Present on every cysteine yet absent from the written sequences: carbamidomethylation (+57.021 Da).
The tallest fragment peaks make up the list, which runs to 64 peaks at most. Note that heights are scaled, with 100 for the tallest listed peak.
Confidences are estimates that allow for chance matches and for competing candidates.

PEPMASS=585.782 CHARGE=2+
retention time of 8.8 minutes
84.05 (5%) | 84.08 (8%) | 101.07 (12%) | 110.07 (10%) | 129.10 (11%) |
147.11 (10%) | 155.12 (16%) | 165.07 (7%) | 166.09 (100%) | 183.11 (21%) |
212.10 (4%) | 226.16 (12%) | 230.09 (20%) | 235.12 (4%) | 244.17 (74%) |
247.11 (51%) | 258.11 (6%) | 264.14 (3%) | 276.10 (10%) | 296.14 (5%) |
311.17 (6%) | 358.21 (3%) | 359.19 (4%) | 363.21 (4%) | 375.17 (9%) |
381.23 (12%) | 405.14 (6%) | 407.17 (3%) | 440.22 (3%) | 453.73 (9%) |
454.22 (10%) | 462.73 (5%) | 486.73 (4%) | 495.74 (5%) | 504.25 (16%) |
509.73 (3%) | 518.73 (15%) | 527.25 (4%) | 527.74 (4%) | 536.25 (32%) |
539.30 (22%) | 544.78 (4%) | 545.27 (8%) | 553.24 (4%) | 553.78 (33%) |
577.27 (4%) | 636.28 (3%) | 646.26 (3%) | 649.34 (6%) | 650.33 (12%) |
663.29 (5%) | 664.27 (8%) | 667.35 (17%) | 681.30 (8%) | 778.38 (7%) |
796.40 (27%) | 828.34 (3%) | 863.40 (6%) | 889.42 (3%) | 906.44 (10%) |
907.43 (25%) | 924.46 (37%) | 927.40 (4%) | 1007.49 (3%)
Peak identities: 147.11: y1+ +K, 244.17: y2+ +P, 381.23: y3+ +H, 539.30: y5+ +GT, 667.35: y6+ +Q, 796.40: y7+ +E, 924.46: y8+ +Q, 462.73: y8++, 536.25: y9++ +M(ox), 247.11: b2+ +VM(ox), 375.17: b3+ +Q, 927.40: b8+, 129.10: y1-H2O+, 226.16: y2-H2O+, 363.21: y3-H2O+, 649.34: y6-H2O+, 650.33: y6-NH3+, 778.38: y7-H2O+, 906.44: y8-H2O+, 907.43: y8-NH3+, 453.73: y8-H2O++, 454.22: y8-NH3++, 1007.49: y9-CH4SO+, 527.25: y9-H2O++, 527.74: y9-NH3++, 183.11: b2-CH4SO+, 311.17: b3-CH4SO+, 440.22: b4-CH4SO+, 863.40: b8-CH4SO+, 553.78: parent-CH4SO++, 577.27: parent-NH3++, 235.12: internal HP, 258.11: internal QE, 276.10: internal M(ox)Q, 296.14: internal GTH, 405.14: internal M(ox)QE, 84.05: imm. E-H2O, 84.08: imm. K-NH3, 101.07: imm. Q, 110.07: imm. H
Peptide matches:
1) VM(ox)QEQGTHPK: almost certain
Formula: C48H79N15O17S | Intensity explained: 69% | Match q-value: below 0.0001 | Taxon: Homo sapiens | Precursor neutral mass: 1169.549 Da | Order not shown by the fragments: G6-T7

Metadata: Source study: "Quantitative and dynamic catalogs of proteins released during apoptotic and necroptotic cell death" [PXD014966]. Organism(s): Homo sapiens. The study maps proteins released by human myeloid cells undergoing TNF-induced apoptosis or necroptosis using label-free proteomics in time-course experiments. These runs are total proteomes of cells treated with vehicle, a caspase inhibitor, or TNF plus a SMAC mimetic for 1 to 7 hours. Sample conditions: time: 1 h; method: label-free. The proteins underwent trypsin digestion. Fragmentation was done with HCD.